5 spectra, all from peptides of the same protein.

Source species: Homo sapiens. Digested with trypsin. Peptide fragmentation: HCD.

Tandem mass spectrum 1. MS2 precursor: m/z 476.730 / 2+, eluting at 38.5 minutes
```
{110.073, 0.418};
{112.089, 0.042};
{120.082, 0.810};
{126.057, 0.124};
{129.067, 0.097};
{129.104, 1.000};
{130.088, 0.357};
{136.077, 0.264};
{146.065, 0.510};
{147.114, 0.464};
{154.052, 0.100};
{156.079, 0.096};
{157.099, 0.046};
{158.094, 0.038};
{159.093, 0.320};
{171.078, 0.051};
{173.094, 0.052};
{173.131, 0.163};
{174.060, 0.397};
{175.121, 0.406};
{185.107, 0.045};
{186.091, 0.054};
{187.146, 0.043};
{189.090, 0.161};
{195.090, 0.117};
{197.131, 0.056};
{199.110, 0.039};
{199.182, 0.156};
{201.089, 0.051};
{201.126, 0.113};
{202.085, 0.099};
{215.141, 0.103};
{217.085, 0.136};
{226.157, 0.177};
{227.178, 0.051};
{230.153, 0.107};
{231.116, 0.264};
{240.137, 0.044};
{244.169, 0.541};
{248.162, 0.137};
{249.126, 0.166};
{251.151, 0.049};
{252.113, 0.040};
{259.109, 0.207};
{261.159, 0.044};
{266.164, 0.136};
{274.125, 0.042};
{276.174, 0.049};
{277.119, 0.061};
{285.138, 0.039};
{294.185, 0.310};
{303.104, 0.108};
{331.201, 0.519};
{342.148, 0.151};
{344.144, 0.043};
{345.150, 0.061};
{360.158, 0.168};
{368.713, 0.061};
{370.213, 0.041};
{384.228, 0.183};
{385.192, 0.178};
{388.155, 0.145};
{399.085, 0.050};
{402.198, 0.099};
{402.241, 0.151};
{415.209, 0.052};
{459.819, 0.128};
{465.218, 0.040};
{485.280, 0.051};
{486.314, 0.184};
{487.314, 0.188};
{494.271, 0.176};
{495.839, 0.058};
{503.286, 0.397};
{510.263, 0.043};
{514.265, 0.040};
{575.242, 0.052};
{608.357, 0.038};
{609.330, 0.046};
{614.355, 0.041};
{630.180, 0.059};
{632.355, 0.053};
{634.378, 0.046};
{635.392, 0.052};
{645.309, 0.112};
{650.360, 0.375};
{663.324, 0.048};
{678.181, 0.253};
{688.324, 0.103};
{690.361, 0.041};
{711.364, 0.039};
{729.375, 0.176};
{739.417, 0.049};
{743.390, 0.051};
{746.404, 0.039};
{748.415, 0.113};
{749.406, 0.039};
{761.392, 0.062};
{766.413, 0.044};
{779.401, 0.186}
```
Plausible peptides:
1. (+42.01)-MEFTASPK: firm, 99%
Fragment assignments:
120.082: imm. F
129.104: y1-H2O
130.088: y1-NH3
146.065: a1
147.114: y1
174.060: b1
226.157: y2-H2O
244.169: y2
303.104: b2
331.201: y3
384.228: y4-H2O
402.241: y4
485.280: y5-H2O
503.286: y5
650.360: y6
761.392: y7-H2O
779.401: y7

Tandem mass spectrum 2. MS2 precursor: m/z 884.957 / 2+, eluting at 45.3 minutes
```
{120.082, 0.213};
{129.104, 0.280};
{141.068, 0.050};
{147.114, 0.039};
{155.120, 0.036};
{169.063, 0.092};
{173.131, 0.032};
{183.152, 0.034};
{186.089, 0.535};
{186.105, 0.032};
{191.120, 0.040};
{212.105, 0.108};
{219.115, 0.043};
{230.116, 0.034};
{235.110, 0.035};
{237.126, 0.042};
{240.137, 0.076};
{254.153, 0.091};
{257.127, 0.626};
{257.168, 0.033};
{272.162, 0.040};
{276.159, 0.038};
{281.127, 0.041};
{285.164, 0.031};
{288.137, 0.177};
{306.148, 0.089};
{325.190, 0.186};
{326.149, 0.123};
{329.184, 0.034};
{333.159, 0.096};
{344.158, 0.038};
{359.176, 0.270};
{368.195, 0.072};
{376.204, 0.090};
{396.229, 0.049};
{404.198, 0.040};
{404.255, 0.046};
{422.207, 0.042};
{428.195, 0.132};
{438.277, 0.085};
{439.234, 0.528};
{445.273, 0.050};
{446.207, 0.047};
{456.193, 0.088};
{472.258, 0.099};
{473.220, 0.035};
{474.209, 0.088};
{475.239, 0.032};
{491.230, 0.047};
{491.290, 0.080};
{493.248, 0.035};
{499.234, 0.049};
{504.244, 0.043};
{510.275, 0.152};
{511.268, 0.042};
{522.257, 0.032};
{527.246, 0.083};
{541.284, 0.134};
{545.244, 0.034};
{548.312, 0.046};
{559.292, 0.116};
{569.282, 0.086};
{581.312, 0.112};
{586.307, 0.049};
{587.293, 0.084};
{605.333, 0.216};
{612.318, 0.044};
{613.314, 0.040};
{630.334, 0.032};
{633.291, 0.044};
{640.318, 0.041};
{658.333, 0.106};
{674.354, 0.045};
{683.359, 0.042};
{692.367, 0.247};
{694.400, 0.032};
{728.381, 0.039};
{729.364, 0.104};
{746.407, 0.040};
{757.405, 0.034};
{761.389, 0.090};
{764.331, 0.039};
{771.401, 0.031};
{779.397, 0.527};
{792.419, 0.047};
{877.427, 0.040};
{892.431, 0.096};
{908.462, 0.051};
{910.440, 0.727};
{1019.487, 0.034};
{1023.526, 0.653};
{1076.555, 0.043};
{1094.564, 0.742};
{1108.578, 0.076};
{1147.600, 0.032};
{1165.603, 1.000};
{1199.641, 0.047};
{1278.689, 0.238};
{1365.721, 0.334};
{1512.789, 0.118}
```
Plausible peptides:
1. ANAFSIAALMSSGGSKEK: firm, 99%
Fragment assignments:
120.082: imm. F
129.104: y1-H2O
147.114: y1
169.063: b2-NH3
186.089: b2
191.120: internal-AF-CO
219.115: internal-AF
235.110: internal-FS
254.153: internal-SIA-H2O
257.127: b3
272.162: internal-SIA
276.159: y2
288.137: internal-AFS-H2O
306.148: internal-AFS
333.159: internal-NAF
376.204: a4
404.198: b4
404.255: y3
473.220: b5-H2O
474.209: b5-NH3
491.230: b5
491.290: y4
548.312: y5
586.307: b6-H2O
587.293: b6-NH3
605.333: y6
658.333: b7-NH3
674.354: y7-H2O
683.359: y14 2+
692.367: y7
728.381: b8-H2O
729.364: b8-NH3
761.389: y8-H2O
779.397: y8
792.419: y16 2+
892.431: y9-H2O
910.440: y9
1023.526: y10
1076.555: y11-H2O
1094.564: y11
1147.600: y12-H2O
1165.603: y12
1278.689: y13
1365.721: y14
1512.789: y15

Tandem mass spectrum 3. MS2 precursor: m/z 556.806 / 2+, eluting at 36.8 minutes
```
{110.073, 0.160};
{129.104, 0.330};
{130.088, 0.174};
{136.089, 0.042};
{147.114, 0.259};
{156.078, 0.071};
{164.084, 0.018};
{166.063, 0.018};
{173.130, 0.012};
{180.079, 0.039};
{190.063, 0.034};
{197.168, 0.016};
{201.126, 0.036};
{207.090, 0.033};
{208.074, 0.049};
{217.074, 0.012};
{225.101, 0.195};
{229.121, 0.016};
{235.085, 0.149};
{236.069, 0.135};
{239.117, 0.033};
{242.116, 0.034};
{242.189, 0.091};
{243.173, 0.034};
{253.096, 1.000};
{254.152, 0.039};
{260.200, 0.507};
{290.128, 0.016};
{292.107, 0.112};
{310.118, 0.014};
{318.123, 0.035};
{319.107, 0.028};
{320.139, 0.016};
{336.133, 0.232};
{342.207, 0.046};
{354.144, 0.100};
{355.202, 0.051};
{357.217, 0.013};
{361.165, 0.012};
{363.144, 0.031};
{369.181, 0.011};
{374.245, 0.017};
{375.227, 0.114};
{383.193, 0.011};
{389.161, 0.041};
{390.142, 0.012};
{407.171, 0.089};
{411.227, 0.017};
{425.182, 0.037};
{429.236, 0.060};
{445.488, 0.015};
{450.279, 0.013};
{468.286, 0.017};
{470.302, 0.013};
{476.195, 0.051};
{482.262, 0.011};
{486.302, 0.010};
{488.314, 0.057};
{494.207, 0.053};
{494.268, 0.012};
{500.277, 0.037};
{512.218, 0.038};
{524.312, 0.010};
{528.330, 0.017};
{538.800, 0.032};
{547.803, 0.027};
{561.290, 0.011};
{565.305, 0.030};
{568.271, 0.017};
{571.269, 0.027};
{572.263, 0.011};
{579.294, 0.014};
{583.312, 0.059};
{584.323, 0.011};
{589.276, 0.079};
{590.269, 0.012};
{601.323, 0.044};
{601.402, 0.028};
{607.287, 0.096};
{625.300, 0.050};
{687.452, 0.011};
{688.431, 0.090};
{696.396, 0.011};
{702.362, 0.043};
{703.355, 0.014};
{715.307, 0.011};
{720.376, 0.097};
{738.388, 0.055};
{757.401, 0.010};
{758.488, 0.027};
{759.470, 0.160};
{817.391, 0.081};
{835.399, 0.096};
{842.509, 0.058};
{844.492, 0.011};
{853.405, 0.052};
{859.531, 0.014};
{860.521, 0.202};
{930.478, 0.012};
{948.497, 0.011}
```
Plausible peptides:
1. DHTASLLN(+0.98)LK: firm, 99%
Fragment assignments:
110.073: imm. H
129.104: y1-H2O
130.088: y1-NH3
147.114: y1
173.130: internal-SL-CO
201.126: internal-SL
225.101: a2
229.121: internal-LN(+0.98)
235.085: b2-H2O
239.117: internal-HT
242.189: y2-H2O
243.173: y2-NH3
253.096: b2
260.200: y2
336.133: b3-H2O
342.207: internal-LLN(+0.98)
354.144: b3
357.217: y3-H2O
375.227: y3
407.171: b4-H2O
425.182: b4
429.236: internal-SLLN(+0.98)
470.302: y4-H2O
488.314: y4
494.207: b5-H2O
512.218: b5
547.803: parent-H2O 2+
601.402: y5
607.287: b6-H2O
625.300: b6
688.431: y6
720.376: b7-H2O
738.388: b7
759.470: y7
835.399: b8-H2O
842.509: y8-H2O
860.521: y8
948.497: b9-H2O

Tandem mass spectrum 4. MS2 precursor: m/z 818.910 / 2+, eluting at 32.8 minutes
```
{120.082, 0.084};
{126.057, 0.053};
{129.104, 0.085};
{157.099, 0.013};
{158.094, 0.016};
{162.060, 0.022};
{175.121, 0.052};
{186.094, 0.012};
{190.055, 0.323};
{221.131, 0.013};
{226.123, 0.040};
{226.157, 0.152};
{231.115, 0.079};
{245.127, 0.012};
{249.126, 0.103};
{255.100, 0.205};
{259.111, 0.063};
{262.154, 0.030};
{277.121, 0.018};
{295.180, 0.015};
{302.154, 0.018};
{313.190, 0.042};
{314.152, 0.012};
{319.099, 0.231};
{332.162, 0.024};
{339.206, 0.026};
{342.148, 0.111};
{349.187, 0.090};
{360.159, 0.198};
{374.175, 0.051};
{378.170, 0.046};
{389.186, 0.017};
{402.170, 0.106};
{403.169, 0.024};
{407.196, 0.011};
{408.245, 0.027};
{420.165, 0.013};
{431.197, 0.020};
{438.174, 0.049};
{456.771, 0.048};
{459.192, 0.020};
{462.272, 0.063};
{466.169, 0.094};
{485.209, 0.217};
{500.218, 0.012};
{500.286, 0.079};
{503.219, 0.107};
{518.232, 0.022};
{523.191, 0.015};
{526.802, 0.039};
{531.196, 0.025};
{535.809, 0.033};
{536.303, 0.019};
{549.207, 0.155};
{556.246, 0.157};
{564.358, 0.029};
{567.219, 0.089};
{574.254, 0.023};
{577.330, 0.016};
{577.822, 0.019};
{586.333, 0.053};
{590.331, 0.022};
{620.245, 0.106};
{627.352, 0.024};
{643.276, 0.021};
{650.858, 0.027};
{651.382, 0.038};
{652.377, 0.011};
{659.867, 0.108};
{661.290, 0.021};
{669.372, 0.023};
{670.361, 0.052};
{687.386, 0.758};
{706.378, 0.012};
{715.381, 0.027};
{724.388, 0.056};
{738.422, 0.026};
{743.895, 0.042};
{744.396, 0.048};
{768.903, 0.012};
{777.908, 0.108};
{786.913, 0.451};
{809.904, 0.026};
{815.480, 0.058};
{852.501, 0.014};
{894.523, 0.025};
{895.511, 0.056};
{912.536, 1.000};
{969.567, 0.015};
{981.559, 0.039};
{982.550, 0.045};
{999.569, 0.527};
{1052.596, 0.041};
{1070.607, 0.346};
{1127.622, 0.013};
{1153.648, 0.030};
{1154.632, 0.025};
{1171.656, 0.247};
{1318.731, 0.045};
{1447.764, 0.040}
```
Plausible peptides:
1. (+42.01)-M(+15.99)EFTASPKPQLSSR: firm, 99%
Fragment assignments:
120.082: imm. F
158.094: y1-NH3
162.060: a1
175.121: y1
190.055: b1
221.131: internal-FT-CO
226.123: internal-PQ
226.157: internal-PK
231.115: internal-FT-H2O
245.127: y2-NH3
249.126: internal-FT
255.100: b2-CH4SO
259.111: internal-EF-H2O
262.154: y2
277.121: internal-EF
295.180: internal-SPK-H2O
313.190: internal-SPK
319.099: b2
332.162: y3-NH3
339.206: internal-PQL
349.187: y3
360.159: internal-EFT-H2O
378.170: internal-EFT
402.170: b3-CH4SO
407.196: internal-FTAS
408.245: y7 2+
438.174: a3
456.771: y8 2+
462.272: y4
466.169: b3
500.286: y9 2+
503.219: b4-CH4SO
526.802: y10-H2O 2+
535.809: y10 2+
549.207: b4-H2O
564.358: internal-PKPQL
567.219: b4
574.254: b5-CH4SO
577.330: y11-H2O 2+
577.822: y11-NH3 2+
586.333: y11 2+
590.331: y5
620.245: b5-H2O
650.858: y12-H2O 2+
659.867: y12 2+
661.290: b6-CH4SO
669.372: y6-H2O
670.361: y6-NH3
687.386: y6
715.381: y13-H2O 2+
724.388: y13 2+
786.913: parent-CH4SO 2+
809.904: parent-H2O 2+
815.480: y7
894.523: y8-H2O
895.511: y8-NH3
912.536: y8
981.559: y9-H2O
982.550: y9-NH3
999.569: y9
1052.596: y10-H2O
1070.607: y10
1153.648: y11-H2O
1154.632: y11-NH3
1171.656: y11
1318.731: y12
1447.764: y13

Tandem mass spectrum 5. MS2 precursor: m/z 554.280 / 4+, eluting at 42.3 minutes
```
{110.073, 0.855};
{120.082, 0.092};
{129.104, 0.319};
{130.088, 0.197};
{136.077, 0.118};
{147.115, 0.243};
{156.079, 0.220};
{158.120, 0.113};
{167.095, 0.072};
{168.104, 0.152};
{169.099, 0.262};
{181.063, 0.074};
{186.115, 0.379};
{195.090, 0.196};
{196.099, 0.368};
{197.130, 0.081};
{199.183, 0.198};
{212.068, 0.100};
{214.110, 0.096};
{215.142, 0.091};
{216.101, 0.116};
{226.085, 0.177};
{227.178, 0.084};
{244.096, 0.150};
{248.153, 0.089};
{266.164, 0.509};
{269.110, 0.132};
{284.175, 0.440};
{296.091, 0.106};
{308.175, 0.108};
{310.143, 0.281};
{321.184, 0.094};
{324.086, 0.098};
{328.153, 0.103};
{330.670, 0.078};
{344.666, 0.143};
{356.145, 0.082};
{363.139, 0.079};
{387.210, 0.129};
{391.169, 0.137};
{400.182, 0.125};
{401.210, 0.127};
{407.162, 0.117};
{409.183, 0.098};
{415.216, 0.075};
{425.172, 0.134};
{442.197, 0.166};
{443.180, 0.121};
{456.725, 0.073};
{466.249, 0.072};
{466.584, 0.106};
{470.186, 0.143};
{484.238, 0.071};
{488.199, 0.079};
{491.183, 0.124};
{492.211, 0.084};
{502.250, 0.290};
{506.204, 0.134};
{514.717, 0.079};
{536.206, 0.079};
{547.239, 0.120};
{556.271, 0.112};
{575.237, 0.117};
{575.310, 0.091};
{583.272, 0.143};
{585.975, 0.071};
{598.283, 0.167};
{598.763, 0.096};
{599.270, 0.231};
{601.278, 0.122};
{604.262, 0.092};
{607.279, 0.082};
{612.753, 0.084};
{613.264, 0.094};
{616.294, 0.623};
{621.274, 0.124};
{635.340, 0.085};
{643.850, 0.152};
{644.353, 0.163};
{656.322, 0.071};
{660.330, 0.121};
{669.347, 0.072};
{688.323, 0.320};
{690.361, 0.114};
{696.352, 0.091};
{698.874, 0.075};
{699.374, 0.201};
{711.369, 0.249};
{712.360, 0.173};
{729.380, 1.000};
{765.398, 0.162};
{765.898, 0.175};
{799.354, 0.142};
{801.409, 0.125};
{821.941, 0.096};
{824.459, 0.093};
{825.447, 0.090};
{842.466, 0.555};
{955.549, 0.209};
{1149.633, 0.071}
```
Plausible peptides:
1. LTNNELDQHGHIILNSMHK: good, 90%
Fragment assignments:
110.073: imm. H
129.104: y1-H2O
130.088: y1-NH3
147.115: y1
197.130: b2-H2O
215.142: b2
266.164: y2-H2O
284.175: y2
308.175: internal-GHI
356.145: internal-SMH
415.216: y3
470.186: internal-NSMH
484.238: y4-H2O
502.250: y4
598.283: y5-H2O
599.270: y5-NH3
616.294: y5
635.340: y11-NH3 2+
643.850: y11 2+
644.353: y11 2+ isotope
698.874: y12-H2O 2+
699.374: y12-NH3 2+
711.369: y6-H2O
729.380: y6
765.398: y13 2+
765.898: y13 2+ isotope
821.941: y14 2+
824.459: y7-H2O
842.466: y7
955.549: y8
1149.633: y10

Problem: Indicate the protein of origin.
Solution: T-box transcription factor TBX20 (TBX20, Q9UMR3).

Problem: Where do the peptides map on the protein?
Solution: MEFTASPK (1-8), MEFTASPKPQLSSR (1-14), ANAFSIAALMSSGGSKEK (15-32), LTNNELDQHGHIILNSMHK (208-226), DHTASLLNLK (238-247).

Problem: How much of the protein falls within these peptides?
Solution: The covered part amounts to 61 of 447 residues (14%).